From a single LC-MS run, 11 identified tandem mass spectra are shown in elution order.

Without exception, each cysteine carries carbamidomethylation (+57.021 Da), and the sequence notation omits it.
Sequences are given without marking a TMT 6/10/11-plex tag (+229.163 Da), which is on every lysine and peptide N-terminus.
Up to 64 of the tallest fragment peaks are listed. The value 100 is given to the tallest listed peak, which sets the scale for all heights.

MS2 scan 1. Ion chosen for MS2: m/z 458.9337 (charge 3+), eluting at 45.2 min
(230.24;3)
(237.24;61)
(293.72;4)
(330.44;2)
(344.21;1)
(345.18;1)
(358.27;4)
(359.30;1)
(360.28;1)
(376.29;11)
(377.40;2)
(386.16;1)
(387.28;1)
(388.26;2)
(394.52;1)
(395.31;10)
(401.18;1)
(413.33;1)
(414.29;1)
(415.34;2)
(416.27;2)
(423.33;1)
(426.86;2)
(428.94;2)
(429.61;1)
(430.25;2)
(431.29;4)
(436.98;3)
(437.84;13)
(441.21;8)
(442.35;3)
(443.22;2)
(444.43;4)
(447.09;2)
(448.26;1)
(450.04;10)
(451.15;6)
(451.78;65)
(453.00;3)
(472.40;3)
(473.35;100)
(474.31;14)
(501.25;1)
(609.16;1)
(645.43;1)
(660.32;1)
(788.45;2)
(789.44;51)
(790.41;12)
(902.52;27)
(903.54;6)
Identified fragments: 376.29 [y1], 473.35 [y2], 237.24 [y2^2+], 293.72 [y3^2+], 789.44 [b5], 395.31 [b5^2+], 902.52 [b6], 451.78 [b6^2+], 377.40 [y1 isotope], 474.31 [y2 isotope], 790.41 [b5 isotope], 903.54 [b6 isotope]
Peptide candidates:
- AETEEIPK [99%]

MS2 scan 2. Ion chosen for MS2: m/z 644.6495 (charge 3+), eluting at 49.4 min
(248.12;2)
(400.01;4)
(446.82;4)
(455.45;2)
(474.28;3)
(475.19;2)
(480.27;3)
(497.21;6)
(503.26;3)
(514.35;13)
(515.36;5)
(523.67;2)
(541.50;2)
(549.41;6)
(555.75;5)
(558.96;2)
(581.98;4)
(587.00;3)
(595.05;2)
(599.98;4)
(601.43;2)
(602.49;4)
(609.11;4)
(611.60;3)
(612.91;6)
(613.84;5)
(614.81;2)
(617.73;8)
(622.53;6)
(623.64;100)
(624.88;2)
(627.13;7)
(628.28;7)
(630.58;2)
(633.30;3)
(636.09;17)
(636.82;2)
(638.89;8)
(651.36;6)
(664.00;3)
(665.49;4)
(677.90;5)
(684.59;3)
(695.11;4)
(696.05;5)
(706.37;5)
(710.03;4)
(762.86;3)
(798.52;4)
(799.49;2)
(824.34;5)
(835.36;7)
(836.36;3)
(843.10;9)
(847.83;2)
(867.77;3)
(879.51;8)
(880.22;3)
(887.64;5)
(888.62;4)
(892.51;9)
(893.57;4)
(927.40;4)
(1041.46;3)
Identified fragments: 514.35 [y4], 651.36 [y5], 927.40 [y7], 480.27 [b2], 706.37 [b4], 835.36 [b5], 892.51 [b6], 879.51 [b13^2+], 633.30 [y5-H2O], 515.36 [y4 isotope], 836.36 [b5 isotope], 893.57 [b6 isotope]
Peptide candidates:
- SYPEEGLEM(ox)HPLER [99%]

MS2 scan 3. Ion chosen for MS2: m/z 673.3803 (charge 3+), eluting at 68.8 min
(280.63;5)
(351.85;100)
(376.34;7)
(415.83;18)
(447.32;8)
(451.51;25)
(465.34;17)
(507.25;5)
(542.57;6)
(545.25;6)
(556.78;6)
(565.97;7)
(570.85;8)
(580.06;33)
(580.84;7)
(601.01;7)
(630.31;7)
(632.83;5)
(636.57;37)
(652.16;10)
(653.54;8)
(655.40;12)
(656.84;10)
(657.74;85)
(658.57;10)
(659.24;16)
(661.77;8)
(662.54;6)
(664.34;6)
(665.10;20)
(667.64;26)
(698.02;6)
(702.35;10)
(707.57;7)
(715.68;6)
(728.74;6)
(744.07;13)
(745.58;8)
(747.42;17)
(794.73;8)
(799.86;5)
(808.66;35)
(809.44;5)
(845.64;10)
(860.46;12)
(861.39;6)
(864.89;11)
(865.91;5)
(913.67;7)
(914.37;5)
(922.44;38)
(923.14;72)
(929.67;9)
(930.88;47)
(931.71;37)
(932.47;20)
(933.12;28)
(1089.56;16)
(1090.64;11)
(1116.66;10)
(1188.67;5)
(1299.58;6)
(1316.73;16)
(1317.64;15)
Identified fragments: 747.42 [y6], 860.46 [y7], 1089.56 [y9], 545.25 [y9^2+], 1188.67 [y10], 1316.73 [y11], 659.24 [y11^2+], 702.35 [b2], 351.85 [b2^2+], 415.83 [b3^2+], 929.67 [b4], 465.34 [b4^2+], 580.06 [b6^2+], 636.57 [b7^2+], 744.07 [b9^2+], 808.66 [b10^2+], 864.89 [b11^2+], 922.44 [b12^2+], 707.57 [y12-H2O^2+], 570.85 [b6-H2O^2+], 913.67 [b12-H2O^2+], 667.64 [precursor-H2O^3+], 861.39 [y7 isotope], 1090.64 [y9 isotope], 1317.64 [y11 isotope]
Peptide candidates:
- KDQVTQLSQELDR [99%]

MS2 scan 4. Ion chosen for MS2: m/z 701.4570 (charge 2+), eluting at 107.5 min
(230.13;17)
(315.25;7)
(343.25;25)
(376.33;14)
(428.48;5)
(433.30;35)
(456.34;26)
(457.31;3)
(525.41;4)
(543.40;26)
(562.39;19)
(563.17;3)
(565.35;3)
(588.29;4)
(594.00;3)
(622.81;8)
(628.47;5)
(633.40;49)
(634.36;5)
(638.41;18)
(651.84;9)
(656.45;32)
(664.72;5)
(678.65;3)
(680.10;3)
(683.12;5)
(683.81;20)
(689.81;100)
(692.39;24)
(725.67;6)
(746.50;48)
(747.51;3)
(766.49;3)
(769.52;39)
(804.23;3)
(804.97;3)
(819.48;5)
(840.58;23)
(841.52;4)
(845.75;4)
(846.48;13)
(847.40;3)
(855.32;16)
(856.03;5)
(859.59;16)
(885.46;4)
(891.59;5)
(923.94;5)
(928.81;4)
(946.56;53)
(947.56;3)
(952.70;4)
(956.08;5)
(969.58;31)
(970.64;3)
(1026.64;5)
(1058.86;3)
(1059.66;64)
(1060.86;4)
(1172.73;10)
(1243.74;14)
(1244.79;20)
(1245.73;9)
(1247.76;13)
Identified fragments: 376.33 [y1], 433.30 [y2], 562.39 [y3], 633.40 [y4], 746.50 [y5], 859.59 [y6], 946.56 [y7], 1059.66 [y8], 343.25 [b1], 456.34 [b2], 543.40 [b3], 656.45 [b4], 769.52 [b5], 840.58 [b6], 969.58 [b7], 1026.64 [b8], 525.41 [b3-H2O], 638.41 [b4-H2O], 315.25 [a1], 428.48 [a2], 628.47 [a4], 692.39 [precursor-H2O^2+], 457.31 [b2 isotope], 634.36 [y4 isotope], 747.51 [y5 isotope], 947.56 [y7 isotope], 970.64 [b7 isotope], 1060.86 [y8 isotope]
Peptide candidates:
- IISIIAEGK [99%]

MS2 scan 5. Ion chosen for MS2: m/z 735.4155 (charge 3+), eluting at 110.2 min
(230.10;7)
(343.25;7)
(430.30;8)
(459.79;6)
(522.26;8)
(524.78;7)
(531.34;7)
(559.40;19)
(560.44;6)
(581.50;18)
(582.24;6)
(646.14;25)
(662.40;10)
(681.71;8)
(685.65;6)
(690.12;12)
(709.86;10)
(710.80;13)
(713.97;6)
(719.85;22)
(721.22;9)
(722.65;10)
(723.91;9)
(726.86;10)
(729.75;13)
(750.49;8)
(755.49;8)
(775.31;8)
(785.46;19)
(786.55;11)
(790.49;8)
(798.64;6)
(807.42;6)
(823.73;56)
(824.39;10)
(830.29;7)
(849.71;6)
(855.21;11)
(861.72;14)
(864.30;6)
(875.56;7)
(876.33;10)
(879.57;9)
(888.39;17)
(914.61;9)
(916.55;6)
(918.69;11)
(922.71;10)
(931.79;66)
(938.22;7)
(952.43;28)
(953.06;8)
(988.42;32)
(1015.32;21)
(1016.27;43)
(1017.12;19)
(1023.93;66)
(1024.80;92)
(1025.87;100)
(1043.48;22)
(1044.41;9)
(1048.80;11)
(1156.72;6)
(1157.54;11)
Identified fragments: 807.42 [y4], 1048.80 [y6], 524.78 [y6^2+], 581.50 [y7^2+], 646.14 [y8^2+], 710.80 [y9^2+], 823.73 [y11^2+], 888.39 [y12^2+], 931.79 [y13^2+], 343.25 [b1], 430.30 [b2], 559.40 [b3], 785.46 [b5], 914.61 [b6], 1043.48 [b7], 522.26 [b7^2+], 1156.72 [b8], 662.40 [y3-NH3], 790.49 [y4-NH3], 922.71 [y13-H2O^2+], 531.34 [a3], 729.75 [precursor-H2O^3+], 560.44 [b3 isotope], 786.55 [b5 isotope], 1044.41 [b7 isotope]
Peptide candidates:
- LSEPEEELLQQFKR [99%]

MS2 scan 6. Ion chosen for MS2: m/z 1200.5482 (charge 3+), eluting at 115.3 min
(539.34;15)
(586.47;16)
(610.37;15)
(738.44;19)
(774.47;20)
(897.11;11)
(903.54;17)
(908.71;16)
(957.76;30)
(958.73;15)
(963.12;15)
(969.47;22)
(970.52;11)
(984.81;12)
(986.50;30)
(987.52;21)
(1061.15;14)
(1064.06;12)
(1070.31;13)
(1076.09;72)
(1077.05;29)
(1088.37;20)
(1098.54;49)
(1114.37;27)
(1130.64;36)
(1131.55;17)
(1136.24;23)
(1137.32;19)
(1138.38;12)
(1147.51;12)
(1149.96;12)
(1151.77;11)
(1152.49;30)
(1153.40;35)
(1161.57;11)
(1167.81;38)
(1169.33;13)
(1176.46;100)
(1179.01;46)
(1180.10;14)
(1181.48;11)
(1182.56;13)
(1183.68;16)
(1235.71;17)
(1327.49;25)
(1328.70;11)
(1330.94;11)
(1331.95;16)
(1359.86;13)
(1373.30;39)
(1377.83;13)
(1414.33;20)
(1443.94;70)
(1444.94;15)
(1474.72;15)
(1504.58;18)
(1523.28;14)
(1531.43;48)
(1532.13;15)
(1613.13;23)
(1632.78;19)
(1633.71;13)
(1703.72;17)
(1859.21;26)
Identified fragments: 539.34 [y2], 610.37 [y3], 738.44 [y4], 969.47 [y6], 1098.54 [y7], 1327.49 [y9], 1474.72 [y10], 984.81 [y13^2+], 1114.37 [y15^2+], 1235.71 [y17^2+], 774.47 [b6], 903.54 [b7], 1130.64 [b9], 1504.58 [b12], 1632.78 [b13], 897.11 [b14^2+], 1531.43 [b24^2+], 1181.48 [y8-H2O], 1182.56 [y8-NH3], 1131.55 [b9 isotope], 1633.71 [b13 isotope]
Peptide candidates:
- EGTSAVENLNEMQCM(ox)WFQTECAQAYK [95%]

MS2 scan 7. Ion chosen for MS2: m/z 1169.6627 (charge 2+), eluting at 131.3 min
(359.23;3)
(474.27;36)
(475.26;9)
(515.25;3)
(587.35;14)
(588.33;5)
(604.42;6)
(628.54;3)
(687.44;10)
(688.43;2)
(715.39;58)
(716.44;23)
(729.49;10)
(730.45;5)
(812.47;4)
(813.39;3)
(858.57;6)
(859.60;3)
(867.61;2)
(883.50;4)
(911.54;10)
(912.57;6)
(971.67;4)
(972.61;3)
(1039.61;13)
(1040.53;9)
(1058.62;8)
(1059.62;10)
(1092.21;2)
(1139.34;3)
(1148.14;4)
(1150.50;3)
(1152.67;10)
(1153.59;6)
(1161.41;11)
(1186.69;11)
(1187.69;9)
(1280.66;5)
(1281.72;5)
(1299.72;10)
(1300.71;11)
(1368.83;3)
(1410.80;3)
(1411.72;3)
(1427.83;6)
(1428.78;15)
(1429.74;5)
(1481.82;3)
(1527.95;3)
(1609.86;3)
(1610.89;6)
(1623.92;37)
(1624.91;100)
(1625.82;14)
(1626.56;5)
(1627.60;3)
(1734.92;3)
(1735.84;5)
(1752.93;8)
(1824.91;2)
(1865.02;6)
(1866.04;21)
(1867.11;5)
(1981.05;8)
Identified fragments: 515.25 [y5], 628.54 [y6], 729.49 [y7], 858.57 [y8], 971.67 [y9], 1058.62 [y10], 1186.69 [y11], 1299.72 [y12], 1427.83 [y13], 1623.92 [y15], 1865.02 [y17], 474.27 [b2], 587.35 [b3], 715.39 [b4], 812.47 [b5], 911.54 [b6], 1039.61 [b7], 1152.67 [b8], 1280.66 [b9], 1609.86 [b12], 1281.72 [y12-H2O], 1410.80 [y13-NH3], 1734.92 [y16-NH3], 867.61 [y16-H2O^2+], 687.44 [a4], 883.50 [a6], 475.26 [b2 isotope], 588.33 [b3 isotope], 716.44 [b4 isotope], 730.45 [y7 isotope], 859.60 [y8 isotope], 912.57 [b6 isotope], 972.61 [y9 isotope], 1040.53 [b7 isotope], 1153.59 [b8 isotope], 1187.69 [y11 isotope]
Peptide candidates:
- EDLQPVQIQSLETLGVLAR [99%]

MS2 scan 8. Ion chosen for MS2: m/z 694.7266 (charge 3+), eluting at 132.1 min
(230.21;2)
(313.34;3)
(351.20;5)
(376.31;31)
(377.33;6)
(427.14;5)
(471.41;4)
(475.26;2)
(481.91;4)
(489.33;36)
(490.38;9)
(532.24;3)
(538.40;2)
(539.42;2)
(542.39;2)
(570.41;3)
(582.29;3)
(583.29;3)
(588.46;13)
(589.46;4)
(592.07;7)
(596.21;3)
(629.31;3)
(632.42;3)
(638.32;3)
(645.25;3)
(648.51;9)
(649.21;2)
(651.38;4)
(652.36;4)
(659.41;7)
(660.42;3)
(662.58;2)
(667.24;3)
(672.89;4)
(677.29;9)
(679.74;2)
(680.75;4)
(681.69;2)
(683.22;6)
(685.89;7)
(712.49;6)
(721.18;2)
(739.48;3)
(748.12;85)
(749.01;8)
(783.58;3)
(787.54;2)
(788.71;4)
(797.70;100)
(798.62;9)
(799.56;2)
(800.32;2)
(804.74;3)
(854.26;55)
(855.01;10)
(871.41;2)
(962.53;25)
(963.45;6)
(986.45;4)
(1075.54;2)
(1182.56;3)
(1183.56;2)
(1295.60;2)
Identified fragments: 376.31 [y1], 489.33 [y2], 588.46 [y3], 659.41 [y4], 787.54 [y5], 871.41 [b6], 986.45 [b7], 1182.56 [b9], 1295.60 [b10], 648.51 [b10^2+], 712.49 [b11^2+], 748.12 [b12^2+], 797.70 [b13^2+], 854.26 [b14^2+], 471.41 [y2-H2O], 570.41 [y3-H2O], 377.33 [y1 isotope], 490.38 [y2 isotope], 589.46 [y3 isotope], 660.42 [y4 isotope], 1183.56 [b9 isotope]
Peptide candidates:
- DGGPWEDPVLQAVLK [90%]

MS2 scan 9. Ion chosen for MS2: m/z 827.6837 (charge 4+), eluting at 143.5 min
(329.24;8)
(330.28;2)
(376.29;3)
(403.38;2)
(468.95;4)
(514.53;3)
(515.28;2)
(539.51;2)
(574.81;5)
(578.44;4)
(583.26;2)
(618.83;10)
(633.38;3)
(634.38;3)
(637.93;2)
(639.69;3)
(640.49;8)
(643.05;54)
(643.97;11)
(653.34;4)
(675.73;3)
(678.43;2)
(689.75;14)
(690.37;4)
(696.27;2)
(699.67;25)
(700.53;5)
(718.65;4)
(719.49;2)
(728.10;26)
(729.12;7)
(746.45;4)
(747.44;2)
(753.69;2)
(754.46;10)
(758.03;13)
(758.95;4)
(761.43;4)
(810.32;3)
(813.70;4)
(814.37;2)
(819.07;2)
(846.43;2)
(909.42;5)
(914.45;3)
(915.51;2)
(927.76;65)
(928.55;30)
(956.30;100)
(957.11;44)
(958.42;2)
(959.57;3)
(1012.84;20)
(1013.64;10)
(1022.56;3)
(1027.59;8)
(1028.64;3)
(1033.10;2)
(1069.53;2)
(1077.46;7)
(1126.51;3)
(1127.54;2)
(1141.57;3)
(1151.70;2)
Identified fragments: 376.29 [y1], 758.03 [y10^2+], 927.76 [y13^2+], 618.83 [y13^3+], 956.30 [y14^2+], 1012.84 [y15^2+], 329.24 [b1], 539.51 [b3], 653.34 [b4], 754.46 [b5], 914.45 [b6], 1027.59 [b7], 643.05 [b9^2+], 699.67 [b10^2+], 728.10 [b11^2+]
Peptide candidates:
- VPLNTCLQELGPLEPEEMIEHCLK [99%]

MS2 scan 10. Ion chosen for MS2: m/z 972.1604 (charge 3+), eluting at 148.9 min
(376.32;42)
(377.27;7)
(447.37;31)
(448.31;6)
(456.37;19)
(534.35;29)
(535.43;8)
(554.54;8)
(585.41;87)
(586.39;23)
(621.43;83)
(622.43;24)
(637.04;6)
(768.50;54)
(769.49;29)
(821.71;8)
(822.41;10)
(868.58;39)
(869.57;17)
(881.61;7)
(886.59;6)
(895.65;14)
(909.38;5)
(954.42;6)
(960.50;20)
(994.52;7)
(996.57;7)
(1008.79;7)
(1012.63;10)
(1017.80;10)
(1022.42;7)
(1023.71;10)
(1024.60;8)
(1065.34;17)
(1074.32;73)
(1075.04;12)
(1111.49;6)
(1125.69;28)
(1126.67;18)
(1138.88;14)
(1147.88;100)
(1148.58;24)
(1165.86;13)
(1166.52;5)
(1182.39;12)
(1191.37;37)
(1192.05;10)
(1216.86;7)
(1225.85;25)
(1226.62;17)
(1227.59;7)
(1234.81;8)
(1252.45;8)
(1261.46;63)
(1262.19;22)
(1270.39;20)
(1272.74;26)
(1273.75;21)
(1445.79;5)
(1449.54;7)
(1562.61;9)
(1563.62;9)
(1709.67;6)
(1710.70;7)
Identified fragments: 376.32 [y1], 447.37 [y2], 534.35 [y3], 621.43 [y4], 768.50 [y5], 881.61 [y6], 996.57 [y7], 1111.49 [y8], 1226.62 [y9], 895.65 [y14^2+], 1165.86 [y20^2+], 456.37 [b2], 585.41 [b3], 868.58 [b6], 1012.63 [b8], 1125.69 [b9], 1272.74 [b10], 637.04 [b10^2+], 1017.80 [b17^2+], 1074.32 [b18^2+], 1147.88 [b19^2+], 1191.37 [b20^2+], 1234.81 [b21^2+], 1270.39 [b22^2+], 886.59 [y14-H2O^2+], 994.52 [b8-H2O], 1182.39 [b20-H2O^2+], 1225.85 [b21-H2O^2+], 1261.46 [b22-H2O^2+], 1065.34 [b18-H2O^2+ or y18-NH3^2+], 377.27 [y1 isotope], 448.31 [y2 isotope], 535.43 [y3 isotope], 586.39 [b3 isotope], 622.43 [y4 isotope], 869.57 [b6 isotope], 1126.67 [b9 isotope], 1227.59 [y9 isotope], 1273.75 [b10 isotope]
Peptide candidates:
- LLEPSVGSLFGDDEDDDLFSSAK [99%]

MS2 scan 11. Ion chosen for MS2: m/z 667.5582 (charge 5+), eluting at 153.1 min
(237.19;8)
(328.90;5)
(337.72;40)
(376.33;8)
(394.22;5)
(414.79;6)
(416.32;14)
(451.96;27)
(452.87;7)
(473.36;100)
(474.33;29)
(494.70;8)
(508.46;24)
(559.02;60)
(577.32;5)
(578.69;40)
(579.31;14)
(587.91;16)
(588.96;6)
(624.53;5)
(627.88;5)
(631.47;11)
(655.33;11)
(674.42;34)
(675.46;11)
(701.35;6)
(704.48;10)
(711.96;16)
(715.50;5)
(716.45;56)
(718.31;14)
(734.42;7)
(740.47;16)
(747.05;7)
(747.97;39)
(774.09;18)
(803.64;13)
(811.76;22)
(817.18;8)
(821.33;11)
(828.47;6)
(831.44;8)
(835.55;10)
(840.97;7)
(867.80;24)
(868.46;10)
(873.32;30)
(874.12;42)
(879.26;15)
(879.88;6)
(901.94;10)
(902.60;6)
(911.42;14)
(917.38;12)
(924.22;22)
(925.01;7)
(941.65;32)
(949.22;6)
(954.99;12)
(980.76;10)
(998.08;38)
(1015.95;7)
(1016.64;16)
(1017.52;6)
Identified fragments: 376.33 [y1], 473.36 [y2], 237.19 [y2^2+], 874.12 [y12^2+], 774.09 [y18^3+], 811.76 [y19^3+], 718.31 [b6], 831.44 [b7], 902.60 [b8], 508.46 [b9^2+], 559.02 [b10^2+], 474.33 [y2 isotope]
Peptide candidates:
- SGTDGAIALTGVDEAYTLEEFQHLLPK [90%]

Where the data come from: The sample comes from Homo sapiens. Digested with trypsin. Setup: Orbitrap Fusion Lumos, CID. Expect fragment mass errors of up to 0.5 m/z.